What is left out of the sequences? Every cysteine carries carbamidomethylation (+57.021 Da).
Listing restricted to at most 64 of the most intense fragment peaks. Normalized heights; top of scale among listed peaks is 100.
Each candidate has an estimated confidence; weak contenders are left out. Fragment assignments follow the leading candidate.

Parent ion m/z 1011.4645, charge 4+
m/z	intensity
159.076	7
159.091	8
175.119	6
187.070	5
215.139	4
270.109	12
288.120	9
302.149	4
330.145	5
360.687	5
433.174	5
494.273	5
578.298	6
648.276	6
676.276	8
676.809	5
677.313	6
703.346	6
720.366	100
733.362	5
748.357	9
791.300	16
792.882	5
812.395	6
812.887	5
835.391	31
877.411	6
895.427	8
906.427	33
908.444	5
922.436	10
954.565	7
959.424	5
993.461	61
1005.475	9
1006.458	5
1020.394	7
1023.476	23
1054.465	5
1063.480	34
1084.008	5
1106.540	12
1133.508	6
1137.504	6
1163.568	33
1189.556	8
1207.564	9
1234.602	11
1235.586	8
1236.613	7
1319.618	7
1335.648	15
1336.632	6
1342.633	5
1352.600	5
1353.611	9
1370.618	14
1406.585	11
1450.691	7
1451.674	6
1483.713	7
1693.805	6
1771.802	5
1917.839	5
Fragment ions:
mz,ion
175.119,y1 +R
494.273,y4 +TFA
720.366,y6 +PE
360.687,y6++
835.391,y7 +D
906.427,y8 +A
993.461,y9 +S
1106.540,y10 +L
1163.568,y11 +G
1234.602,y12 +A
1335.648,y13 +T
1450.691,y14 +D
1693.805,y16 +GW
1063.480,y20++
578.298,b5
922.436,b8 +SEQ
1023.476,b9 +T
1207.564,b11 +PS
1370.618,b12 +Y
1483.713,b13 +L
703.346,y6-NH3
1054.465,y20-H2O++
1005.475,b9-H2O
1006.458,b9-NH3
1189.556,b11-H2O
1352.600,b12-H2O
1353.611,b12-NH3
1342.633,a12
159.076,internal TG
187.070,internal GE
215.139,internal LT
270.109,internal PGD
288.120,internal TGE
302.149,internal GPF
433.174,internal PGDY
676.276,internal PGDYGW
159.091,imm(W)
Peptide call: YLGPFSEQTPSYLTGEFPGDYGWDTAGLSADPETFAR
How sure: very strong
Modifications: none
Chemical formula: C185H256N42O61
Calculated mass: 4041.8221 Da
Backbone bonds with an ion: 19 of 36
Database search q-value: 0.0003
Observed mass: 4041.829 Da
Stretches of unproven order: Y1-F5, S6-Q8, P10-S11, T14-F17, P18-Y21, G22-W23, P32-E33, T34-A36

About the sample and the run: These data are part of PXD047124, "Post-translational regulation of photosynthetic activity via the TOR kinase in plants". Derived from Nicotiana benthamiana. Sample conditions: material: leaf; treatment: biotin labelling; time: 30 min; extract: streptavidin enrichment of biotinylated proteins. The proteins underwent trypsin digestion. Mass spectrometer: Q Exactive. Fragmentation method: HCD.